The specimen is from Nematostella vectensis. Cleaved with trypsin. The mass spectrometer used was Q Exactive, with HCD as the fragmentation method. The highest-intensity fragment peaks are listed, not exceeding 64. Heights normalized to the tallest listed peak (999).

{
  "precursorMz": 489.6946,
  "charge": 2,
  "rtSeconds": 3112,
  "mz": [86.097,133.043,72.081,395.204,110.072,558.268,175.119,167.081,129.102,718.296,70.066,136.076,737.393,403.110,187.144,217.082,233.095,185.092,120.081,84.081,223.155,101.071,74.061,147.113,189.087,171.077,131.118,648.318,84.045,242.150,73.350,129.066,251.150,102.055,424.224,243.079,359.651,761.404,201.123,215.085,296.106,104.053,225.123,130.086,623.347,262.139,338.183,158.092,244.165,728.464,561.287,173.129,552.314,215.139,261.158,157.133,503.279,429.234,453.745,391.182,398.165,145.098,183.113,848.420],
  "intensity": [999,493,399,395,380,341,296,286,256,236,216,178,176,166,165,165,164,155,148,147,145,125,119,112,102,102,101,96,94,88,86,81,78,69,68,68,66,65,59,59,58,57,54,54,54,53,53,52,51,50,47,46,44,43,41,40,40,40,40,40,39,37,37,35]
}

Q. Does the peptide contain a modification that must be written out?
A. Yes, report carbamidomethylation on C3.

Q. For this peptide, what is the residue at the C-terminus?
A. Arginine, i.e. R.

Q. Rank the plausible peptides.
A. EMC(cam)YGYR (firm, 99%)

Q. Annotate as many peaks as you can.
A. 84.045 = immonium E-H2O, 102.055 = a1+, 104.053 = immonium M, 133.043 = immonium C(cam), 136.076 = immonium Y, 158.092 = y1-NH3+, 175.119 = y1+, 233.095 = a2+, 243.079 = b2-H2O+, 338.183 = y2+, 359.651 = y5++, 395.204 = y3+, 403.110 = b3-H2O+, 558.268 = y4+, 718.296 = y5+

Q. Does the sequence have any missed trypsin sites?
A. None were missed.

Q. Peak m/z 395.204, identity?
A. The ion y3+ gives the peak at m/z 395.204; it corresponds to the last 3 residues (GYR), charge 1+.